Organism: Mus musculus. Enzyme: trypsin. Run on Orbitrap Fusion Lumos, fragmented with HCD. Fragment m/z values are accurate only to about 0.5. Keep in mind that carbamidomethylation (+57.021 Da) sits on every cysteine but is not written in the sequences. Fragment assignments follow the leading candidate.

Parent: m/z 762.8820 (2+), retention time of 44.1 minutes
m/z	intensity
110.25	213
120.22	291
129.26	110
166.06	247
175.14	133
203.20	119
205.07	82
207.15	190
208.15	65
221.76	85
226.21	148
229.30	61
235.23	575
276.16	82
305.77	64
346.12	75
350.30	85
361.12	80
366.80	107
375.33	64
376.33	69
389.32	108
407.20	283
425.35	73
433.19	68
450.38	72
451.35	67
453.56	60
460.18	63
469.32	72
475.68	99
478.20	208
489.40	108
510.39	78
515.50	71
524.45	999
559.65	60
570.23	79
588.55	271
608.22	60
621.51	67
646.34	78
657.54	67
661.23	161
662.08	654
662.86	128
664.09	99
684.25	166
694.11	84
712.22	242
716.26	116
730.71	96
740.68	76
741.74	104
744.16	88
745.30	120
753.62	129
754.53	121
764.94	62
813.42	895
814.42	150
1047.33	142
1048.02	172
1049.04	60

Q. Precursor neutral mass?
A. It comes to 1523.749 Da, via (m/z − 1.00728) × 2.

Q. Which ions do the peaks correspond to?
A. 361.12 (y3 +SVR) | 489.40 (y4 +Q) | 716.26 (y6 +QV) | 813.42 (y7 +P) | 475.68 (y8++ +H) | 524.45 (y9++ +P) | 662.08 (y12++ +FGA) | 203.20 (b2 +SD) | 350.30 (b3 +F) | 407.20 (b4 +G) | 478.20 (b5 +A) | 712.22 (b7 +PH) | 570.23 (y5-H2O) | 389.32 (b4-H2O) | 460.18 (b5-H2O) | 450.38 (a5) | 175.14 (y1 or a2) | 588.55 (y5 or y11++) | 110.25 (immonium H) | 120.22 (immonium F) | 814.42 (y7 M+1)

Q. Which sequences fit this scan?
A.
- SDFGAPHPQVQSVR, high, 99%

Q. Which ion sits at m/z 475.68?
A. The signal at m/z 475.68 is annotated y8++: the last 8 residues (HPQVQSVR), charge 2+.

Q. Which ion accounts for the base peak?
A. The ion at m/z 524.45 is y9++, corresponding to the last 9 residues (PHPQVQSVR), charge 2+.